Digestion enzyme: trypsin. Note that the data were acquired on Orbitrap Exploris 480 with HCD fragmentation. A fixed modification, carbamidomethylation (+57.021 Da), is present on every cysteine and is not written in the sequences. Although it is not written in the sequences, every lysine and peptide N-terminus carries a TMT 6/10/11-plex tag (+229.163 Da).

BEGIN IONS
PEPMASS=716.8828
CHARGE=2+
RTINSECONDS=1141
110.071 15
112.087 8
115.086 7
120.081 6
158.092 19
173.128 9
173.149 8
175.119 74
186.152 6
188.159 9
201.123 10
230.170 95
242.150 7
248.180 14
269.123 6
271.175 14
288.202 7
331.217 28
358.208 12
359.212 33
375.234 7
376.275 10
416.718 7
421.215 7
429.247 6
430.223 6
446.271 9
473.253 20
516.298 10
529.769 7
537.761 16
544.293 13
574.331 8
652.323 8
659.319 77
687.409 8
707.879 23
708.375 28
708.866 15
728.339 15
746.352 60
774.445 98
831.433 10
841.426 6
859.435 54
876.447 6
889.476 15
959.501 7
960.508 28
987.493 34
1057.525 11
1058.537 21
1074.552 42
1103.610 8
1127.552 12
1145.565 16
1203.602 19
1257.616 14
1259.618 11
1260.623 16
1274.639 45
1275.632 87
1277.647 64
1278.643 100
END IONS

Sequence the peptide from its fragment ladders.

Taking the precursor at m/z 716.8828 with its charge of 2+, we get a neutral mass of 1431.751 Da.

y-ion ladder, read starting at the C-terminus, from H2O plus a proton (19.018):
y1 175.119: +156.101 = R
y2 288.202: +113.083 = L/I
y3 375.234: +87.032 = S
y4 446.271: +71.037 = A
y5 574.331: +128.060 = Q
y6 687.409: +113.078 = L/I
y7 774.445: +87.036 = S
y8 889.476: +115.031 = D
y9 960.508: +71.032 = A
y10 1074.552: +114.044 = N
From the last y ion up to MH+: 358.21 = E with the terminal +229.16

Reading from the N-terminal end, the b series starts at a proton (1.007):
b1 359.212: +358.205 = E with the terminal +229.16
b2 473.253: +114.041 = N
b3 544.293: +71.040 = A
b4 659.319: +115.026 = D
b5 746.352: +87.033 = S
b6 859.435: +113.083 = L/I
b7 987.493: +128.058 = Q
b8 1058.537: +71.044 = A
b9 1145.565: +87.028 = S
From the end of the b ladder to the whole peptide (MH+, less water): 269.18 = a gap consistent with L/I + R

It matches ENADSLQASLR, which is 1431.752 Da by calculation. The ladders do not distinguish L from I.

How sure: 99%
Peak identities:
774.445 → y7
230.170 → whole tag
659.319 → b4
175.119 → y1
746.352 → b5
859.435 → b6
1074.552 → y10
987.493 → b7
359.212 → b1
331.217 → a1
708.375 → parent-NH3++
960.508 → y9
707.879 → parent-H2O++
1058.537 → b8
473.253 → b2
158.092 → y1-NH3
1145.565 → b9
728.339 → b5-H2O
889.476 → y8
271.175 → y2-NH3
544.293 → b3
1127.552 → b9-H2O
358.208 → y3-NH3
1057.525 → y10-NH3
201.123 → internal SL
516.298 → a3
173.128 → internal SL-CO
446.271 → y4
574.331 → y5
687.409 → y6
112.087 → R-NH3 immonium
375.234 → y3
242.150 → internal LQ
959.501 → a7
288.202 → y2
841.426 → b6-H2O
429.247 → y4-NH3